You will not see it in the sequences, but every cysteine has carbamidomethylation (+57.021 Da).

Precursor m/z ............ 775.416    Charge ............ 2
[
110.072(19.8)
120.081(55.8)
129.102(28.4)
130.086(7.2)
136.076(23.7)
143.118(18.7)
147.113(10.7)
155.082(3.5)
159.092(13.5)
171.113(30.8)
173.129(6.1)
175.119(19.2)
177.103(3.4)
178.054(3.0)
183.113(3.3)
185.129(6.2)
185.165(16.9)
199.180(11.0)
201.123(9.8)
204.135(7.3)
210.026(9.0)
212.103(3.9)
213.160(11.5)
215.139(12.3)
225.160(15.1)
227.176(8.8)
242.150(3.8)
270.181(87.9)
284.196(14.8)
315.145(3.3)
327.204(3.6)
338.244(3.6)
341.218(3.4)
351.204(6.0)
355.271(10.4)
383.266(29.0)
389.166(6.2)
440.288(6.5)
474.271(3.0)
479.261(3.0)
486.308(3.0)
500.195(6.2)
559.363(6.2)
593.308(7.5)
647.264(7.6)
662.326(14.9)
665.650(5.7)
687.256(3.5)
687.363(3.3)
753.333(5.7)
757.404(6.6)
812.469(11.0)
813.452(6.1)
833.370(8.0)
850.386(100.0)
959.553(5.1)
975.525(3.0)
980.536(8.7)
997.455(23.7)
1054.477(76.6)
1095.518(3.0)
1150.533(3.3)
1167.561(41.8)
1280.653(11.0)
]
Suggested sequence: GLVILGFPCNQFGK (confidence 99%)
Modified residues: only the fixed ones; Backbone bonds with an ion: 12 of 13; Protein match: Glutathione peroxidase 3 (GPX3, P22352); Residues: 93-106; Protein's organism: Homo sapiens; Measured neutral mass: 1548.817 Da; Order not fixed by the main ion series: G1-L2
Marked peaks:
m/z 147.113: y1
m/z 204.135: y2
m/z 351.204: y3
m/z 479.261: y4
m/z 593.308: y5
m/z 753.333: y6
m/z 850.386: y7
m/z 997.455: y8
m/z 1054.477: y9
m/z 1167.561: y10
m/z 1280.653: y11
m/z 171.113: b2
m/z 270.181: b3
m/z 383.266: b4
m/z 129.102: y1-H2O
m/z 130.086: y1-NH3
m/z 833.370: y7-NH3
m/z 1150.533: y10-NH3
m/z 143.118: a2
m/z 355.271: a4
m/z 185.165: int LV-CO
m/z 199.180: int IL-CO
m/z 213.160: int LV
m/z 227.176: int IL
m/z 284.196: int ILG
m/z 500.195: int PCNQ
m/z 647.264: int PCNQF
m/z 120.081: F immonium

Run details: Sample: Homo sapiens. Sample details: material: lung tissue; clinical group: adjacent non-malignant lung tissue; method: nanoLC-MS/MS, Q Exactive Plus, data-dependent, label-free. Precursor fragmentation: HCD.